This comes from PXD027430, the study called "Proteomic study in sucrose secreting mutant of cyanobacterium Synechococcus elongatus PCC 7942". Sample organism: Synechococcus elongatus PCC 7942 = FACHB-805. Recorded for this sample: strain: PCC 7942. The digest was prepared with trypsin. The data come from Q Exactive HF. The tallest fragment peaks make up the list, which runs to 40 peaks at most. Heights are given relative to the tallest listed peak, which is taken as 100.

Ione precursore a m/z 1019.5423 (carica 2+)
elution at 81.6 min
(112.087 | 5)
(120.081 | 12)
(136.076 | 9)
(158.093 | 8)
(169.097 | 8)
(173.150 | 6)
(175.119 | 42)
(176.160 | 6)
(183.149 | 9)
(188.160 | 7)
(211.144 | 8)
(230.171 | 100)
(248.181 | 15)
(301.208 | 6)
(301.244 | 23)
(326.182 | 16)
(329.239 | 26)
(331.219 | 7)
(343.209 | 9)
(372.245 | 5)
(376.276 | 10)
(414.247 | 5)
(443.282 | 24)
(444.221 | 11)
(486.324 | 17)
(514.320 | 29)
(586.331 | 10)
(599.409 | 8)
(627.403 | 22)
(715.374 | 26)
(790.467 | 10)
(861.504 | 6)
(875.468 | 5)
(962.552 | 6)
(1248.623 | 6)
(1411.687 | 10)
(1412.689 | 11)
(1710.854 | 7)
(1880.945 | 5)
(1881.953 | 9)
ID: [TMT6plex]-VNAIYATVFDEATAPAR, 99%
Formula: C89[13C]4H145N22[15N]O28 | Monoisotopic mass: 2037.0734 Da | Precursor error: -1.6 ppm | Matched intensity: 79% | Cleavages seen: 12 of 16 | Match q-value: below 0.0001 | Source protein: YjgF-like protein (Synpcc7942_0972, Q31PL7) | Protein positions: 91-107 | Residues whose order the peaks leave open: V8-D10, A12-T13, P15-A16
Marked peaks:
(112.087 | 5) [imm R-NH3]
(120.081 | 12) [imm F]
(136.076 | 9) [imm Y]
(158.093 | 8) [y1-NH3]
(169.097 | 8) [AP internal]
(173.150 | 6) [n/a]
(175.119 | 42) [y1]
(176.160 | 6) [n/a]
(183.149 | 9) [n/a]
(188.160 | 7) [n/a]
(211.144 | 8) [n/a]
(230.171 | 100) [intact tag]
(248.181 | 15) [n/a]
(301.208 | 6) [n/a]
(301.244 | 23) [a1]
(326.182 | 16) [y3-NH3]
(329.239 | 26) [b1]
(331.219 | 7) [n/a]
(343.209 | 9) [y3]
(372.245 | 5) [n/a]
(376.276 | 10) [n/a]
(414.247 | 5) [y4]
(443.282 | 24) [b2]
(444.221 | 11) [n/a]
(486.324 | 17) [a3]
(514.320 | 29) [b3]
(586.331 | 10) [y6]
(599.409 | 8) [a4]
(627.403 | 22) [b4]
(715.374 | 26) [y7]
(790.467 | 10) [b5]
(861.504 | 6) [b6]
(875.468 | 5) [n/a]
(962.552 | 6) [b7]
(1248.623 | 6) [y12]
(1411.687 | 10) [y13]
(1412.689 | 11) [y13 isotope]
(1710.854 | 7) [n/a]
(1880.945 | 5) [n/a]
(1881.953 | 9) [n/a]